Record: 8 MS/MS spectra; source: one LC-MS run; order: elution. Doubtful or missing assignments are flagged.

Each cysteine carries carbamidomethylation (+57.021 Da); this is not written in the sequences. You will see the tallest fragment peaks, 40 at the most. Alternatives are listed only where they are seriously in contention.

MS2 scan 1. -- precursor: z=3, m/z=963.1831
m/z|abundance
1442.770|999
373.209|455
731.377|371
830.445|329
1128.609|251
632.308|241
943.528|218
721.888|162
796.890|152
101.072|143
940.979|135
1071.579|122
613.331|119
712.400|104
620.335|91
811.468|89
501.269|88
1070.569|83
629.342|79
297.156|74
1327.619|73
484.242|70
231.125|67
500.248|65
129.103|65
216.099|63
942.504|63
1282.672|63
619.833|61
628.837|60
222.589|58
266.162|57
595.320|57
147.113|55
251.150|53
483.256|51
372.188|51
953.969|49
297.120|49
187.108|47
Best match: (ac)-HTFSTEIAKFLKVSQGQLVVMQPEK
Confidence in the match: 0.90
Chemical formula: C131H211N33O38S; Monoisotopic mass: 2886.5314 Da; From protein: Protein disulfide-isomerase A4 (PDIA4, P13667)
Marked peaks:
* 101.072 = Imm-Q
* 129.103 = y1-18
* 147.113 = y1
* 187.108 = y3(2+)
* 216.099 = internal SQ
* 372.188 = internal VSQG
* 373.209 = y3
* 483.256 = y4-18
* 484.242 = y4-17
* 501.269 = y4
* 619.833 = y11-18(2+)
* 620.335 = y11-18(2+) isotope
* 628.837 = y11(2+)
* 629.342 = y11(2+) isotope
* 632.308 = y5
* 721.888 = y13(2+)
* 731.377 = y6
* 830.445 = y7
* 943.528 = y8
* 1070.569 = b19-17(2+)
* 1071.579 = y9
* 1128.609 = y10
* 1442.770 = y13

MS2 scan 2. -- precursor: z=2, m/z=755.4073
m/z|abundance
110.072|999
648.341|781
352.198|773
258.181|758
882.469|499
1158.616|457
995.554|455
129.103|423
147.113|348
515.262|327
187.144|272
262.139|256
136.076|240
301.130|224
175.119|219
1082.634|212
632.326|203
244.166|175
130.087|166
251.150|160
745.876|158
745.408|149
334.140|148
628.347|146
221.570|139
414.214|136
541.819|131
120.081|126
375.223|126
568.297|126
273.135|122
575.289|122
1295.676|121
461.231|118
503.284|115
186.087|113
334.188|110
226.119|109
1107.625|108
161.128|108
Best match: TLHYIHIEQLDK
Confidence in the match: 0.99
Chemical formula: C69H108N18O20; Monoisotopic mass: 1508.7987 Da; From protein: E3 ubiquitin-protein ligase HUWE1 (HUWE1, Q7Z6Z7)
Marked peaks:
* 110.072 = Imm-H
* 129.103 = y1-18
* 130.087 = y1-17
* 136.076 = Imm-Y
* 147.113 = y1
* 187.144 = a2
* 251.150 = internal LH
* 262.139 = y2
* 273.135 = internal HY-28
* 301.130 = internal HY
* 334.188 = b3-18
* 352.198 = b3
* 375.223 = y3
* 414.214 = internal LHY
* 503.284 = y4
* 515.262 = b4
* 568.297 = b9(2+)
* 628.347 = b5
* 632.326 = y5
* 648.341 = y10(2+)
* 745.408 = y6
* 882.469 = y7
* 995.554 = y8
* 1158.616 = y9
* 1295.676 = y10

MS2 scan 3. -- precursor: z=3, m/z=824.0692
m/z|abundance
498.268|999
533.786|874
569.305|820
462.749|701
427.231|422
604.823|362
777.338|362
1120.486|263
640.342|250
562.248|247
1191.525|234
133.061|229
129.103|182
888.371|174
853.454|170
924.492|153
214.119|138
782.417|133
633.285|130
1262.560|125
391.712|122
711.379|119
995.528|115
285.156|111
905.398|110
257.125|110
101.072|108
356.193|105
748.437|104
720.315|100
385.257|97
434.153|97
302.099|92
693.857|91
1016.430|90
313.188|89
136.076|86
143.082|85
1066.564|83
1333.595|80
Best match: LAQQQAAAAAAAAAAASQQGSAKN(deam)GEN
Confidence in the match: 0.75
Other possibilities: LAQQQAAAAAAAAAAASQQGSAKNGEN(deam) (0.25)
Same sequence; the site is what is uncertain.
From protein: F-box-like/WD repeat-containing protein TBL1XR1 (TBL1XR1, Q9BZK7)
Marked peaks under the best match:
* 101.072 = Imm-Q
* 133.061 = y1
* 143.082 = internal AA
* 214.119 = internal AAA
* 257.125 = internal QQ
* 285.156 = internal AAAA
* 302.099 = y3-17
* 313.188 = b3
* 434.153 = y4
* 562.248 = y5
* 569.305 = b5
* 633.285 = y6
* 640.342 = b6
* 711.379 = b7
* 720.315 = y7
* 777.338 = y8
* 782.417 = b8
* 853.454 = b9
* 888.371 = y9-17
* 905.398 = y9
* 924.492 = b10
* 995.528 = b11
* 1016.430 = y10-17
* 1066.564 = b12
* 1120.486 = y11
* 1191.525 = y12
* 1262.560 = y13
* 1333.595 = y14

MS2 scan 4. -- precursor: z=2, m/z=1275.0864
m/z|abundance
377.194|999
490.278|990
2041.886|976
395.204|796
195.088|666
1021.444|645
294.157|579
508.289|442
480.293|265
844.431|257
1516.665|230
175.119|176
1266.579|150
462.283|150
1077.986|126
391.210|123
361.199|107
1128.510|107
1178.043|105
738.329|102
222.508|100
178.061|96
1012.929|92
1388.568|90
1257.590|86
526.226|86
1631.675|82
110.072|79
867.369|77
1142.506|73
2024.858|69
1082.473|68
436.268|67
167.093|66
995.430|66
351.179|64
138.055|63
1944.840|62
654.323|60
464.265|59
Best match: GHVTIPGQQDKDMFQETMEAMR
Confidence in the match: 0.99
Chemical formula: C106H169N31O36S3; Monoisotopic mass: 2548.1509 Da; From protein: Myosin-9 (MYH9, P35579)
Marked peaks:
* 110.072 = Imm-H
* 167.093 = a2
* 175.119 = y1
* 195.088 = b2
* 294.157 = b3
* 377.194 = y3
* 395.204 = b4
* 480.293 = a5
* 490.278 = b5-18
* 508.289 = b5
* 526.226 = internal PGQQD
* 654.323 = internal PGQQDK
* 738.329 = y6
* 867.369 = y7
* 995.430 = y8
* 1012.929 = y17-17(2+)
* 1021.444 = y17(2+)
* 1077.986 = y18(2+)
* 1128.510 = y19(2+)
* 1142.506 = y9
* 1178.043 = y20(2+)
* 1266.579 = parent-17(2+)
* 1388.568 = y11
* 1516.665 = y12
* 1944.840 = y16
* 2024.858 = y17-17
* 2041.886 = y17

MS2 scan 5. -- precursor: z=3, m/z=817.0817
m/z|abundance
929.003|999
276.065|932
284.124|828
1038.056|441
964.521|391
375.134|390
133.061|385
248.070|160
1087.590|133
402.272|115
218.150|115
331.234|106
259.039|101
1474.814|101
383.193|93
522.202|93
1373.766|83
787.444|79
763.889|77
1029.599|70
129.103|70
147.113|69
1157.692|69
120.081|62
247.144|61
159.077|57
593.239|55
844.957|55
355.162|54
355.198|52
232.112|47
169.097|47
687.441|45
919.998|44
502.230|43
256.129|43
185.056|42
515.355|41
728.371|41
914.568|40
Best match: N(deam)CVFAPADVTSEKDVQTALALAK
Confidence in the match: 0.99
Chemical formula: C106H173N27O37S; Monoisotopic mass: 2448.2206 Da; From protein: 3-hydroxyacyl-CoA dehydrogenase type-2 (HSD17B10, Q99714)
Marked peaks:
* 120.081 = Imm-F
* 129.103 = y1-18
* 147.113 = y1
* 169.097 = internal AP
* 218.150 = y2
* 247.144 = internal VF
* 248.070 = a2
* 259.039 = b2-17
* 276.065 = b2
* 284.124 = internal PAD
* 331.234 = y3
* 355.162 = internal APAD
* 375.134 = b3
* 383.193 = internal PADV
* 402.272 = y4
* 515.355 = y5
* 522.202 = b4
* 593.239 = b5
* 687.441 = y7
* 787.444 = y15(2+)
* 844.957 = y16(2+)
* 914.568 = y9
* 919.998 = y18-18(2+)
* 929.003 = y18(2+)
* 964.521 = y19(2+)
* 1029.599 = y10
* 1038.056 = y20(2+)
* 1087.590 = y21(2+)
* 1157.692 = y11
* 1373.766 = y13
* 1474.814 = y14

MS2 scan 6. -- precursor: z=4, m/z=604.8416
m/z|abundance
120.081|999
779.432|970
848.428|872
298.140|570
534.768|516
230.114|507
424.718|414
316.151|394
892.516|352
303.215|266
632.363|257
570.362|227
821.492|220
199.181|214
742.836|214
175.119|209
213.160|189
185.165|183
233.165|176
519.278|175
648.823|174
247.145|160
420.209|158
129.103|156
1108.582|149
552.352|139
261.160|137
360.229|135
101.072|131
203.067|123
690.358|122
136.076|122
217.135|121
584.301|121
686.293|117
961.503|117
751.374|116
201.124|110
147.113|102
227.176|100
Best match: KIQVTPPGFQLVFLPFADDKR
Confidence in the match: 0.90
Chemical formula: C115H178N28O29; Monoisotopic mass: 2415.3315 Da; From protein: X-ray repair cross-complementing protein 6 (XRCC6, P12956)
Marked peaks:
* 101.072 = Imm-Q
* 120.081 = Imm-F
* 175.119 = y1
* 303.215 = y2
* 360.229 = internal LVF
* 424.718 = y7(2+)
* 552.352 = b5-18
* 570.362 = b5
* 751.374 = y6
* 821.492 = b8
* 848.428 = y7
* 1108.582 = y9

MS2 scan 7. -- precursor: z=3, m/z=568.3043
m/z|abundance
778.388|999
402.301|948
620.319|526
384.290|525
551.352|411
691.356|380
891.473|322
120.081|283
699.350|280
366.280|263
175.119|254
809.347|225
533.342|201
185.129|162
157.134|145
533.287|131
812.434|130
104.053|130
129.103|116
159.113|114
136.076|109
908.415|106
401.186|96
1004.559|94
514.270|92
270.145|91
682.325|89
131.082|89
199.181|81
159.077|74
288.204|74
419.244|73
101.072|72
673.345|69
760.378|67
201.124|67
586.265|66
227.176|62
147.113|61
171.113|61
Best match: IANPTAMLLSASNMLR
Confidence in the match: 0.99
Chemical formula: C72H127N21O22S2; Monoisotopic mass: 1701.8906 Da; From protein: Isocitrate dehydrogenase [NAD] subunit beta, mitochondrial (IDH3B, O43837)
Marked peaks:
* 104.053 = Imm-M
* 131.082 = internal SA-28
* 157.134 = a2
* 159.077 = internal SA
* 175.119 = y1
* 185.129 = b2
* 199.181 = internal LL-28
* 201.124 = internal LS
* 227.176 = internal LL
* 270.145 = internal PTA
* 288.204 = y2
* 401.186 = internal PTAM
* 419.244 = y3
* 514.270 = internal PTAML
* 533.287 = y4
* 620.319 = y5
* 673.345 = y6-18
* 682.325 = b7-17
* 691.356 = y6
* 699.350 = b7
* 760.378 = y7-18
* 778.388 = y7
* 812.434 = b8
* 891.473 = y8
* 1004.559 = y9

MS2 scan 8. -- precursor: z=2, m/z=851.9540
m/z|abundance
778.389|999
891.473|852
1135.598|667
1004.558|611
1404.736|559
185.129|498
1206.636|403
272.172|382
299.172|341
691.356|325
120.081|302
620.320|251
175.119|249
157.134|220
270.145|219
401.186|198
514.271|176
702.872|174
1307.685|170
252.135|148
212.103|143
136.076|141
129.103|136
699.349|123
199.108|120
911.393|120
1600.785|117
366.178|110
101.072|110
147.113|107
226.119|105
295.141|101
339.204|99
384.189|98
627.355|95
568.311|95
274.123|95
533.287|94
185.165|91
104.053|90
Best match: IANPTAMLLSASNMLR
Confidence in the match: 0.99
Chemical formula: C72H127N21O22S2; Monoisotopic mass: 1701.8906 Da; From protein: Isocitrate dehydrogenase [NAD] subunit beta, mitochondrial (IDH3B, O43837)
Marked peaks:
* 104.053 = Imm-M
* 157.134 = a2
* 175.119 = y1
* 185.129 = b2
* 199.108 = internal PT
* 212.103 = internal NP
* 252.135 = internal PTA-18
* 270.145 = internal PTA
* 299.172 = b3
* 384.189 = internal ANPT
* 401.186 = internal PTAM
* 514.271 = internal PTAML
* 533.287 = y4
* 568.311 = b6
* 620.320 = y5
* 627.355 = internal PTAMLL
* 691.356 = y6
* 699.349 = b7
* 702.872 = y13(2+)
* 778.389 = y7
* 891.473 = y8
* 1004.558 = y9
* 1135.598 = y10
* 1206.636 = y11
* 1307.685 = y12
* 1404.736 = y13

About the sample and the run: Species sampled: Homo sapiens. The study tests whether extracting human tissue proteins with Triton X-100/TBS buffer, enriching low-abundance proteins with ProteoMiner and fractionating peptides helps find 'missing proteins' not yet confirmed by mass spectrometry. Bladder, colon, kidney and liver tissues were each analysed as many peptide fractions. Candidates were then checked by PRM. The sample: material: bladder tissue; method: LC-MS/MS, Q Exactive HF. Ion dissociation was performed by HCD.